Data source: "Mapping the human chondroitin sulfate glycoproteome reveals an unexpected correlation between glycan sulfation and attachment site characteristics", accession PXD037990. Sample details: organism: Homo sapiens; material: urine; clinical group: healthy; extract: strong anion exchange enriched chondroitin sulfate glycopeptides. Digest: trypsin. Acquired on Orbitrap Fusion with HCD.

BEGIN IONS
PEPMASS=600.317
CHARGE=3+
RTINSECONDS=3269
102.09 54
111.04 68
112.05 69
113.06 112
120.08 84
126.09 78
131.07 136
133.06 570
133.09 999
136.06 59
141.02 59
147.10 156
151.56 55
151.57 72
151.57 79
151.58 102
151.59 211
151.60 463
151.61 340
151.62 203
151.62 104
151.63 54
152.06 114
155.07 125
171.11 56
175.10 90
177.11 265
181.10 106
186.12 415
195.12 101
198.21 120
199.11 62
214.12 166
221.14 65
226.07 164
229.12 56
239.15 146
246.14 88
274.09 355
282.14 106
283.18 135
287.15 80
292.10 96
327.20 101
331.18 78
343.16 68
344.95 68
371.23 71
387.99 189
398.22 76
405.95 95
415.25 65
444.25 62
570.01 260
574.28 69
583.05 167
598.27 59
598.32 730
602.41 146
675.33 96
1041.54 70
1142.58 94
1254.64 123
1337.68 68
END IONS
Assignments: 133.06 [y1 +N], 246.14 [y2 +L], 444.25 [y4 +PT], 214.12 [b2 +NV], 343.16 [b3 +E], 1254.64 [b11], 229.12 [y2-NH3], 1337.68 [b12-H2O], 186.12 [a2], 120.08 [immonium F]
Candidates, best first: {"NVETTLFQHAITPTLN": 0.85}
Mods: none | Chemical formula: C80H127N21O26 | Explained intensity: 17% | Observed mass: 1797.929 Da | Residues the ladder does not order: N1-V2, T4-I11, P13-T14